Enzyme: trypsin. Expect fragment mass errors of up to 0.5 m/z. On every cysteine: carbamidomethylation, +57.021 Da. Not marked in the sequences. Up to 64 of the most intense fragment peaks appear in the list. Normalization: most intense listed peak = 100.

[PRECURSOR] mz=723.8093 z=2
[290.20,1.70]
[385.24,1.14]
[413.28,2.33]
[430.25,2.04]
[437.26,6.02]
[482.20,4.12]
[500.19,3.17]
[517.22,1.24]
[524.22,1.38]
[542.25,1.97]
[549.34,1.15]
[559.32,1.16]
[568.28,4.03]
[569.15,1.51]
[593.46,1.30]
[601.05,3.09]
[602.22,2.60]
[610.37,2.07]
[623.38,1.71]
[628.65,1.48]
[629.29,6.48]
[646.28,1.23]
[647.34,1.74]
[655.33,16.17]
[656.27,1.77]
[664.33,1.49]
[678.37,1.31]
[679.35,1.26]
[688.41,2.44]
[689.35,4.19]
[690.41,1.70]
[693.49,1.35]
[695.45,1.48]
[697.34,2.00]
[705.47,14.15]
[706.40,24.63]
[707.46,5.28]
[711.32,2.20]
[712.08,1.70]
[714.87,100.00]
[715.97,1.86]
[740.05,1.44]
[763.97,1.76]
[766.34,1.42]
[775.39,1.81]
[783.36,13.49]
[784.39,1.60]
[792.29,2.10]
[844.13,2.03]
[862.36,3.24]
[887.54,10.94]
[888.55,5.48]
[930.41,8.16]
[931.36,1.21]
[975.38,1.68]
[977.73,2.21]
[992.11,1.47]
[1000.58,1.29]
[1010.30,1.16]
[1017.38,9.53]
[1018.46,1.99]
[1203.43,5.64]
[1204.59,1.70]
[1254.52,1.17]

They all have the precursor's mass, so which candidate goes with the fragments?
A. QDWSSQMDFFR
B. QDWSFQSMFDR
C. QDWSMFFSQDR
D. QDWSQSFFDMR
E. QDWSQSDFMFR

Best fit: B
Matched b and y ions: 7 for A, 14 for B, 7 for C, 8 for D and 7 for E.

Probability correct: 0.99
Matched peaks: 413.28 -> b3-NH3; 430.25 -> b3; 437.26 -> y3; 500.19 -> b4-NH3; 568.28 -> y4; 569.15 -> y4 M+1; 655.33 -> y5; 656.27 -> y5 M+1; 714.87 -> parent-H2O++; 783.36 -> y6; 784.39 -> y6 M+1; 792.29 -> b6; 862.36 -> b7-NH3; 930.41 -> y7; 931.36 -> y7 M+1; 1017.38 -> y8; 1018.46 -> y8 M+1; 1203.43 -> y9; 1204.59 -> y9 M+1